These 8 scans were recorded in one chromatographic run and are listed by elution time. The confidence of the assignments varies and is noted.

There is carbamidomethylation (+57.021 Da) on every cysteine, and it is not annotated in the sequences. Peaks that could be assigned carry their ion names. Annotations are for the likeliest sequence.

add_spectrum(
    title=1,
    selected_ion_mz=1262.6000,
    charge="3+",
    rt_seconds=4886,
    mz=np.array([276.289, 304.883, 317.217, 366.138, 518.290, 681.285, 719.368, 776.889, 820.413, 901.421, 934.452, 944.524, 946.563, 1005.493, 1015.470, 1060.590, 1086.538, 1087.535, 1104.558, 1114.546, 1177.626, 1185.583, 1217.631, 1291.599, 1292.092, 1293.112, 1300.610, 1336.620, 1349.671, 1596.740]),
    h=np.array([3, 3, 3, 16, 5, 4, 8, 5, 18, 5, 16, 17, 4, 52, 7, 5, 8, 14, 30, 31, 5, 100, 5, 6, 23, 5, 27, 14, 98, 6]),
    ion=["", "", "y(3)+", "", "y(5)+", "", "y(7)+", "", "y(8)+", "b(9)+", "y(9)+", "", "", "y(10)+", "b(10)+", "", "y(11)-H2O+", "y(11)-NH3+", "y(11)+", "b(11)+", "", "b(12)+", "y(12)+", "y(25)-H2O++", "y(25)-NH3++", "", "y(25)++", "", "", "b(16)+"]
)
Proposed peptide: STRPGSSDINVAPGEQGPDQEETNTLVANTSNSNGLK as its M+1 isotope (confidence 80%)

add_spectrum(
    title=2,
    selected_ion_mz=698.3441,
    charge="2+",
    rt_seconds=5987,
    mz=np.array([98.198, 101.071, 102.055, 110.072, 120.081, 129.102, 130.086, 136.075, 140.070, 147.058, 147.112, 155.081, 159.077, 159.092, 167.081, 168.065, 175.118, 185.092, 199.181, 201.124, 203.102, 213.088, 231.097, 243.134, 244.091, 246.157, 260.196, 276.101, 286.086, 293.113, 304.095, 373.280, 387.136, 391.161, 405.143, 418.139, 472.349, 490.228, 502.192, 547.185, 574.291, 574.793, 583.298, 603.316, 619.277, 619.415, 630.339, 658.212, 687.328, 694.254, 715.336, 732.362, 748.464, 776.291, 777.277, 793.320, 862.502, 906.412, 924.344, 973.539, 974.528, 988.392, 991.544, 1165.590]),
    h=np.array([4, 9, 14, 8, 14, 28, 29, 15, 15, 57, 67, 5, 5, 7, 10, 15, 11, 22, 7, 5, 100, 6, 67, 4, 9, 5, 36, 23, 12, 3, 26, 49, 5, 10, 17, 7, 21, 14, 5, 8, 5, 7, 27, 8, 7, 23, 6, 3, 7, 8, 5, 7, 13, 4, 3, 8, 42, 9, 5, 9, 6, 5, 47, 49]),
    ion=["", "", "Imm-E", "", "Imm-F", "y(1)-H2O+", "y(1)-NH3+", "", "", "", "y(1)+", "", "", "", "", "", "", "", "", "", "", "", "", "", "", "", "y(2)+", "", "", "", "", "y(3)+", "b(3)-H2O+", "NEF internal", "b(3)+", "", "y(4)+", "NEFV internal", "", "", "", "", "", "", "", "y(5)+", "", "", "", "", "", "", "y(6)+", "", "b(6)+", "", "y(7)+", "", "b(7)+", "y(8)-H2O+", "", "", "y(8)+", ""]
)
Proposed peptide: [Carbamyl]-TEMENEFVLIK (confidence 98%)
Chemical formula: C61H98N14O21S
Source protein: Keratin, type II cytoskeletal 8 (KRT8, P05787)
Residues: 187-197
Species: Homo sapiens
Stretches of unproven order: T1-M3

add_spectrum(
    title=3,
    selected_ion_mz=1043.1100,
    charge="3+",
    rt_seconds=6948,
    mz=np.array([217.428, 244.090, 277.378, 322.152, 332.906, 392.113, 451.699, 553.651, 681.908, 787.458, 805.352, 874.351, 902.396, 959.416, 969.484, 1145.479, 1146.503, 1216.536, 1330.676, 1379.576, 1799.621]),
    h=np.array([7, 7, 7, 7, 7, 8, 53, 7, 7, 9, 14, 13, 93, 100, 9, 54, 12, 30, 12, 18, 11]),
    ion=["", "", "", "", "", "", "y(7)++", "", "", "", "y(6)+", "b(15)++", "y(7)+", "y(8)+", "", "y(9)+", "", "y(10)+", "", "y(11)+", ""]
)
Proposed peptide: GLTCESCHTTQSAQWYAWGPPNMQCR as its M+1 isotope (confidence 60%)

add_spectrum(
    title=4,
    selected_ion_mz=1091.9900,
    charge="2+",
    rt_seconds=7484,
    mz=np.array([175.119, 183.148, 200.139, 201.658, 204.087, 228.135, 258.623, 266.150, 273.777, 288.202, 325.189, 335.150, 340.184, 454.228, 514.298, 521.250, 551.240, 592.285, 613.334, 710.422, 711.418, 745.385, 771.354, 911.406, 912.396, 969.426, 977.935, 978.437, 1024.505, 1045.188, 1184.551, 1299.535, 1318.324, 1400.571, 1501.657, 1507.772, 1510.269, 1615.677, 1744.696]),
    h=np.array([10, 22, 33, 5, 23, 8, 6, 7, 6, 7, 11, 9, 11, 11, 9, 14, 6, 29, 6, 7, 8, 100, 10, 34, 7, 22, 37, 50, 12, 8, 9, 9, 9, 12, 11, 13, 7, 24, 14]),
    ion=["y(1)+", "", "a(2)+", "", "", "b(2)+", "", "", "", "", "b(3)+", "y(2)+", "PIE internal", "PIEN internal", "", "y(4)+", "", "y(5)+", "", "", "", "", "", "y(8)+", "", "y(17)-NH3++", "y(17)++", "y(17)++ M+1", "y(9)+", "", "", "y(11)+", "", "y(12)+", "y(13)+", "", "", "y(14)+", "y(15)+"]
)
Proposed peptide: NLPIENTTDCLSTMASVCR as its M+1 isotope (confidence 45%) or N[Deamidated]LPIENTTDCLSTMASVCR (confidence 30%) or NLPIEN[Deamidated]TTDCLSTMASVCR (confidence 15%)
Source protein: CYFIP-related Rac1 interactor B (CYRIB, Q9NUQ9)
Residues: 214-232
Species: Homo sapiens

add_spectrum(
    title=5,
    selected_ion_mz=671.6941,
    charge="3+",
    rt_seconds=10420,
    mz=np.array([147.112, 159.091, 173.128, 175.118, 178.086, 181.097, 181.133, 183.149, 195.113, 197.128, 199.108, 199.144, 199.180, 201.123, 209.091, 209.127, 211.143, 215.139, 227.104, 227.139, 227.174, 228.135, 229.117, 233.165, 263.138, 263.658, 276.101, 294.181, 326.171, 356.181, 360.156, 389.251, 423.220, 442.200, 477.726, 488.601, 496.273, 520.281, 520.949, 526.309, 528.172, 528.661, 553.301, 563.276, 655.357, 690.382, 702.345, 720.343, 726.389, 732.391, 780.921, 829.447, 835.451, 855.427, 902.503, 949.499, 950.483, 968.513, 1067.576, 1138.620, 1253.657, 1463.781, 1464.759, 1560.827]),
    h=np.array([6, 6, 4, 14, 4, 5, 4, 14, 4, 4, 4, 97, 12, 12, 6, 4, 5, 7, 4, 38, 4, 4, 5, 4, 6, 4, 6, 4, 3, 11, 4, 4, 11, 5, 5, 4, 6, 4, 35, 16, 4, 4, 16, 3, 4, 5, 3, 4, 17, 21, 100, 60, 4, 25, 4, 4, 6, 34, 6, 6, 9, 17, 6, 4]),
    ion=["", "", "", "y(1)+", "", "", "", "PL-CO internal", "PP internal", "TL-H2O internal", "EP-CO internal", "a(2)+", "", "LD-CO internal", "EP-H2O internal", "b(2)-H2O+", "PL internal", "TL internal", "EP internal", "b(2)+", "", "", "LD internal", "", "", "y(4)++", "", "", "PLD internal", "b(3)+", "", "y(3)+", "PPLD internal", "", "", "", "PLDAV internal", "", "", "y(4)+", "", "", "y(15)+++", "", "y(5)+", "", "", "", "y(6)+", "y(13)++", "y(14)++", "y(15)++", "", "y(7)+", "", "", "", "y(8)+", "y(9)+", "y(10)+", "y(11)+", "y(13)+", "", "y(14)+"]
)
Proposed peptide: [Acetyl]-AIEPPPLDAVIEAEHTLR (confidence 99%)
Chemical formula: C90H145N23O29
Source protein: ATP-dependent RNA helicase A (DHX9, Q08211)
Residues: 820-837
Species: Homo sapiens
Stretches of unproven order: A1-I2, P6-L7, T16-L17

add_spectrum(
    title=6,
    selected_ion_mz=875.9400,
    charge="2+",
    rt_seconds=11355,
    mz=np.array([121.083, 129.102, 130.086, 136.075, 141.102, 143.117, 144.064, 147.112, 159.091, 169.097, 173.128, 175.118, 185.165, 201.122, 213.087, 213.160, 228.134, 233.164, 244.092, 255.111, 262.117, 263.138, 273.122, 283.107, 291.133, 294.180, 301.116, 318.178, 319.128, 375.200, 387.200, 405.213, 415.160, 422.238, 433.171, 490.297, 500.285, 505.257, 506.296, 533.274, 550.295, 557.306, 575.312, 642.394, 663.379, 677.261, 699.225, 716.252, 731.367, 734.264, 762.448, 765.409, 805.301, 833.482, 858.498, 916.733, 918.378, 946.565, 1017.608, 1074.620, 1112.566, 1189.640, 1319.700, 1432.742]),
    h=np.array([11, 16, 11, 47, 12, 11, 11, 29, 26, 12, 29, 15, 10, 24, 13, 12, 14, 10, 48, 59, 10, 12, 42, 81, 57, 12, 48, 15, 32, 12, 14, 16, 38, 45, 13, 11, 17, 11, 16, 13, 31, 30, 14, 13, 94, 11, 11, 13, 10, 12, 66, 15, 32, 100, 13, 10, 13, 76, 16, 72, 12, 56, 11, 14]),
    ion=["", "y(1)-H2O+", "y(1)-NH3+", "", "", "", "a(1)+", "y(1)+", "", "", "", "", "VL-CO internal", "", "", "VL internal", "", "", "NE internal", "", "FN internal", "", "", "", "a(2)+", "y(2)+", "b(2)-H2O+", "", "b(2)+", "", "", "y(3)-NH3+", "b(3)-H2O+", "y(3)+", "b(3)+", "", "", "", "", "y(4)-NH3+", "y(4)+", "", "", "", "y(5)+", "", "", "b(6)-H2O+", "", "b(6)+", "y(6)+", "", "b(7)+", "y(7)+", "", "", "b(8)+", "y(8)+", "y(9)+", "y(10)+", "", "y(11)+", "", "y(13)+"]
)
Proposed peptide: [Acetyl]-EFNEDGALAVLQQFK (confidence 99%)
Chemical formula: C79H119N19O26
Source protein: Heterogeneous nuclear ribonucleoprotein Q (SYNCRIP, O60506)
Residues: 67-81
Species: Homo sapiens
Stretches of unproven order: E1-F2

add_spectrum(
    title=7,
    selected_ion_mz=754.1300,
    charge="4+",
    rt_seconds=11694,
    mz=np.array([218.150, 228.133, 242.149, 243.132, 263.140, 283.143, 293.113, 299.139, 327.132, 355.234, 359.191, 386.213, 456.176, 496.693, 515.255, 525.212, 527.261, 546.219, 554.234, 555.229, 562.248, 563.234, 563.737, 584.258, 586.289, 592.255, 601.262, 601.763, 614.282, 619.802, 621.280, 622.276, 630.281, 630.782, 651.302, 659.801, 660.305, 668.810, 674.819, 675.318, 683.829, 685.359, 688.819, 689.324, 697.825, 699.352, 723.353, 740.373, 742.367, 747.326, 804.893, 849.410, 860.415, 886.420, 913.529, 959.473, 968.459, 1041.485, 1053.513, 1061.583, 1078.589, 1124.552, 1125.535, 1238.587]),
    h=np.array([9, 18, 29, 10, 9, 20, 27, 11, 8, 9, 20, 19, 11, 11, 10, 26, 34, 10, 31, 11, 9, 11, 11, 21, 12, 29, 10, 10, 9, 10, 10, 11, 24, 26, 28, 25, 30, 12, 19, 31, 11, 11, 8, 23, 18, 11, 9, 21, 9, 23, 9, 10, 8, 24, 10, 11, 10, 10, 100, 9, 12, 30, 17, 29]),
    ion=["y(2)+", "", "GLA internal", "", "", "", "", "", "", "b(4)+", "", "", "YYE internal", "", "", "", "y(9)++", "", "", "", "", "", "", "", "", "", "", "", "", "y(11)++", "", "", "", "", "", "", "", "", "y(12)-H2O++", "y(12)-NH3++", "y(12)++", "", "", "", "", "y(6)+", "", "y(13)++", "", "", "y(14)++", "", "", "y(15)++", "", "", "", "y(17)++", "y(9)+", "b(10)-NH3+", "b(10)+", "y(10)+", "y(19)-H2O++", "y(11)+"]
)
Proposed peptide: LGLALNYSVFYYEIQNAPEQACHLAK as its M+1 isotope (confidence 90%)
Chemical formula: C138H206N34O40S
Source protein: 14-3-3 protein gamma (YWHAG, P61981)
Residues: 173-198
Species: Homo sapiens
Stretches of unproven order: L1-A4, L5-V9, P18-Q20, A21-L24, A25-K26

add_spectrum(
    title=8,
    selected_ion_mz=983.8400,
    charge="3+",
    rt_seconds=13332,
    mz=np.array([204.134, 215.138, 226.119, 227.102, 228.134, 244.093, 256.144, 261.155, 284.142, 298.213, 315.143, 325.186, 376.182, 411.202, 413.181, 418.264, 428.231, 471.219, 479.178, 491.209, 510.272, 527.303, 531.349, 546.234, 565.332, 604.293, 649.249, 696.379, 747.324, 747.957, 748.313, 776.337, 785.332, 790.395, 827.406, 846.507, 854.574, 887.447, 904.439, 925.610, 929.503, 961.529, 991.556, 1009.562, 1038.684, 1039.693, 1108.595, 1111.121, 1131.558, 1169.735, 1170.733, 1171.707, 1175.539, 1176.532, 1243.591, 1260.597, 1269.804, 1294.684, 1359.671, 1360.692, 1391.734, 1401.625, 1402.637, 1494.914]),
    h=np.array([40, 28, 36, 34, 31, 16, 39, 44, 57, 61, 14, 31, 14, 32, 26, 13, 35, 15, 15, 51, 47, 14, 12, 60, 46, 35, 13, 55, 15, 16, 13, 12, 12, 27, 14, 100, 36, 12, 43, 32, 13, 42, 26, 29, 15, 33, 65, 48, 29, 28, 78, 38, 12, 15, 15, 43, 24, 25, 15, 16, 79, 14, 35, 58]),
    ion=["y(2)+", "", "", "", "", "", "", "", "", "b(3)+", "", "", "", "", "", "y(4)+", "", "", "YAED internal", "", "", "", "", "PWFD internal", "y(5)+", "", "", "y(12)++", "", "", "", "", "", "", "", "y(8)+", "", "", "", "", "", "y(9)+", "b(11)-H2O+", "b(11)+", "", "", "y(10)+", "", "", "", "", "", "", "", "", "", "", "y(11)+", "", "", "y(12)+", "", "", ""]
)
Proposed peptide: AIIISGGPNSVYAEDAPWFDPAIFTIGK (confidence 90%)
Chemical formula: C139H205N31O40
Source protein: GMP synthase [glutamine-hydrolyzing] (GMPS, P49915)
Residues: 71-98
Species: Homo sapiens
Stretches of unproven order: A1-I3, I4-V11, Y12-A16, P21-I23, T25-I26, G27-K28

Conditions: The specimen is from Homo sapiens. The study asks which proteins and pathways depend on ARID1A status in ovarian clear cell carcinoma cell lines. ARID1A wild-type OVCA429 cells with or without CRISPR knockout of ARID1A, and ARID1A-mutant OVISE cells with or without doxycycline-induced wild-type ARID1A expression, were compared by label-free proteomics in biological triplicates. The sample: material: cultured cells; medium: RPMI 1640 with 10% fetal calf serum. Digestion protease: trypsin. Fragmentation: HCD.